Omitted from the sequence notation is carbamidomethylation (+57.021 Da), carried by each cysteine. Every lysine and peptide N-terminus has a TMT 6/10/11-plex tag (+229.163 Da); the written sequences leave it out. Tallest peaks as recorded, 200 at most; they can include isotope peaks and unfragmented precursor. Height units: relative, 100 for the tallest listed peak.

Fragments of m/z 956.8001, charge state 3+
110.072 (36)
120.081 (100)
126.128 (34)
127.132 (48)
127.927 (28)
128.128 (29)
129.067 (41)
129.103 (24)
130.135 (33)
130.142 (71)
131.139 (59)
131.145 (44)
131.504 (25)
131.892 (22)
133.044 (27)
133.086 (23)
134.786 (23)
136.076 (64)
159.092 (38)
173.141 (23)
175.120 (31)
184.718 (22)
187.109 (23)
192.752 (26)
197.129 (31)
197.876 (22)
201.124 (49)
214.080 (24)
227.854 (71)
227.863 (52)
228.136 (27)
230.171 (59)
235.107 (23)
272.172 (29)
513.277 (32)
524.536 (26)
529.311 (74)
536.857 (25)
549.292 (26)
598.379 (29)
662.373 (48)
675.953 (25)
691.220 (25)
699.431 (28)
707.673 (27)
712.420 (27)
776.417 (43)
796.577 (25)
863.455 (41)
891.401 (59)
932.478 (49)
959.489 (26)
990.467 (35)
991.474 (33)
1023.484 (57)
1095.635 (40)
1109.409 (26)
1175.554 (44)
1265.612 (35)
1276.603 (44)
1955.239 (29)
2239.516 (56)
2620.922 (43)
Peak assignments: 175.12 (y(1) +R), 272.17 (y(2) +P), 529.31 (y(5) +SIG), 891.40 (y(8) +CSD), 990.47 (y(9) +V), 1175.55 (y(11) +GQ), 1276.60 (y(12) +T), 549.29 (b(3) +M[Oxidation]TA), 662.37 (b(4) +I), 776.42 (b(5) +N), 863.46 (b(6) +S), 1023.48 (b(7) +C), 1265.61 (b(9) +IE), 598.38 (b(4)-64), 712.42 (b(5)-64), 959.49 (b(7)-64), 133.04 (imm. C(cam)), 230.17 (whole tag), 126.13 (reporter ion), 127.13 (reporter ion), 128.13 (reporter ion), 130.14 (reporter ion), 130.14 (reporter ion), 131.14 (reporter ion), 131.15 (reporter ion), 991.47 (y(9) M+1)
Top candidate: M[Oxidation]TAINSCIEVDLTGQVCSDSIGPR - 0.99
Elemental formula: C114[13C]4H199N32[15N]O43S3
Matched intensity: 46%
Backbone bonds with an ion: 13 of 23
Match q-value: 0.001
Protein's organism: Drosophila melanogaster
Precursor neutral mass: 2867.378 Da
Residues whose order the peaks leave open: M1-A3, I8-E9, V10-L12, G14-Q15, C17-D19, S20-G22

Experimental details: Source species: Drosophila melanogaster. iPOND (isolation of proteins on nascent DNA) coupled to TMT quantitative proteomics was used to identify replication fork-associated proteins in post-MZT Drosophila embryos and cultured S2 cells. EdU pulse-labelled samples were compared with thymidine chase controls across biological replicates multiplexed in one TMT experiment per system. Proteins were proteolysed with trypsin. Peptides were fragmented with HCD.